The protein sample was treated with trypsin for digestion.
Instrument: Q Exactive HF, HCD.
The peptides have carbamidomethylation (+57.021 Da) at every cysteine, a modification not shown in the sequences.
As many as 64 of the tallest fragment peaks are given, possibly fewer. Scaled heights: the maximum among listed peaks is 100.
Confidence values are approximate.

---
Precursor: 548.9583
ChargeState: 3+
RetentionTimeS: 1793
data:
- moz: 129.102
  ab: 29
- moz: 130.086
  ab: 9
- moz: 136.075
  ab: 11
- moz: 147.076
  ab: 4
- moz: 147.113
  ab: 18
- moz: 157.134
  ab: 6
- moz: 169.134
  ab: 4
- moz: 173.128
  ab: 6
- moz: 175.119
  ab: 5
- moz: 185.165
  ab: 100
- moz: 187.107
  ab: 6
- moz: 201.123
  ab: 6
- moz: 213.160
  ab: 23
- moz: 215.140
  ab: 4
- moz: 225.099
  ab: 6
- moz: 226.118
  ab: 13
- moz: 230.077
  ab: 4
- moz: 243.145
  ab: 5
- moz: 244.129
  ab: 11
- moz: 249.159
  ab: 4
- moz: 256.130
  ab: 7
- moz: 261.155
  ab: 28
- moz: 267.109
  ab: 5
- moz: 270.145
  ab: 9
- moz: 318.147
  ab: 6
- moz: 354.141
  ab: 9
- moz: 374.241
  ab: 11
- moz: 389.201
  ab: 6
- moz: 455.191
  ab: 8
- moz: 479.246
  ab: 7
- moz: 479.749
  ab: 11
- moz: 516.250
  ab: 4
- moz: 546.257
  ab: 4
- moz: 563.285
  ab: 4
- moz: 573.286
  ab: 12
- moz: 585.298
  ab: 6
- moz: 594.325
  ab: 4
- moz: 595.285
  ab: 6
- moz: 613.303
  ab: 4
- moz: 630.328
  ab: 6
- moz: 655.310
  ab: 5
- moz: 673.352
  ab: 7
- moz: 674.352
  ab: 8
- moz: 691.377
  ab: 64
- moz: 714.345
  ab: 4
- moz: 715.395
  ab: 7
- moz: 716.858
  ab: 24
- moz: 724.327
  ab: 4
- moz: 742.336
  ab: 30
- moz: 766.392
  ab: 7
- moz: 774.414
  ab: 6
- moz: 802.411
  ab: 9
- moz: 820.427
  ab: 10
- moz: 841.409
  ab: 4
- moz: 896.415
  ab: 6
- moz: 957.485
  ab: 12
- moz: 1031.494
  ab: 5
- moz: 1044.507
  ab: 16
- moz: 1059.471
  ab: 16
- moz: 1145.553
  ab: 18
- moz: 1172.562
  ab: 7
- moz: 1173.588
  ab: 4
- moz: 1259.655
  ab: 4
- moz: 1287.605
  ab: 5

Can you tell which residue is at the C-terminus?
Lysine (K).

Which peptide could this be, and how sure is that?
IVSSITSHEPGYLNK
Probability correct: 99%
Not ruled out: nothing close

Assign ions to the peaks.
185.17 a2, 691.38 y6, 129.10 y1-H2O, 261.16 y2, 716.86 y13++, 213.16 b2, 1145.55 y10, 147.11 y1, 1044.51 y9, 573.29 y10++, 957.49 y8, 374.24 y3, 244.13 y2-NH3, 136.08 imm(Y), 820.43 y7, 130.09 y1-NH3, 802.41 y7-H2O, 354.14 int. SHE, 455.19 int. TSHE, 674.35 y6-NH3, 766.39 y14++, 673.35 y12++, 479.25 y8++, 173.13 int. SI-CO, 389.20 int. SSIT, 318.15 int. PGY, 225.10 int. SH, 201.12 int. SI, 187.11 int. VS, 267.11 int. HE, 243.15 y2-H2O, 215.14 int. IT, 594.33 y5

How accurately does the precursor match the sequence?
m/z (calc) = 548.9579; error = +0.7 ppm.

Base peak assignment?
m/z 185.165, ion a2, the first 2 residues (IV), charge 1+, minus CO.

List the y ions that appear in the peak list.
y1, y2, y3, y5, y6, y7, y8, y9, y10, y12, y13 and y14.

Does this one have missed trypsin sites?
No.